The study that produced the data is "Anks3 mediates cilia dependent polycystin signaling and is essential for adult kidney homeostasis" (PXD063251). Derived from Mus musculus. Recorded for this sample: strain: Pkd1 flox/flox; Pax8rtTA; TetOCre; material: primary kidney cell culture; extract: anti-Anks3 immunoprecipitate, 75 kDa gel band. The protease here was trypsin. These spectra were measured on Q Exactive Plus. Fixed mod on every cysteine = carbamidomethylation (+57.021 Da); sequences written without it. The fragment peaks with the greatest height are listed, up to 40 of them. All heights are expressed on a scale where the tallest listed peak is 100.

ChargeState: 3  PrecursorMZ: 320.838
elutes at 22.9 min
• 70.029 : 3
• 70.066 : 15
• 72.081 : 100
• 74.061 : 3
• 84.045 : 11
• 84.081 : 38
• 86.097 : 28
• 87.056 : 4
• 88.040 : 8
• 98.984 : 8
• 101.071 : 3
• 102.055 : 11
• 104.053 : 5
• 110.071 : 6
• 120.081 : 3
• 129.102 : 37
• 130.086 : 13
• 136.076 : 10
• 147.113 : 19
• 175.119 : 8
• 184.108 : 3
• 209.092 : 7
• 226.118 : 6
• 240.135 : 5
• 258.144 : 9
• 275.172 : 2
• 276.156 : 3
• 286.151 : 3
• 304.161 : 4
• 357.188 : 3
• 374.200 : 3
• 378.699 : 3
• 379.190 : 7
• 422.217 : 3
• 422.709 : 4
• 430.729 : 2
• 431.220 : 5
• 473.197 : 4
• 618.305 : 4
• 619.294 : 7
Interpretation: VNKDDIQ[+0.9840]K 80%; else VN[+0.9840]KDDIQK 15%
These differ only in where the modification sits.
Neutral mass: 959.492 Da
Annotated peaks, taking the likeliest candidate:
mz,ion
72.081,Imm-V
74.061,y1²⁺
84.081,Imm-K-NH3
86.097,Imm-L/I
87.056,Imm-N
88.040,Imm-D
129.102,y1-H2O
130.086,y1-NH3
147.113,y1
258.144,y2-H2O
276.156,y2
374.200,y6²⁺
422.217,y7-H2O²⁺
422.709,y7-NH3²⁺
431.220,y7²⁺
473.197,internal-NKDD
619.294,y5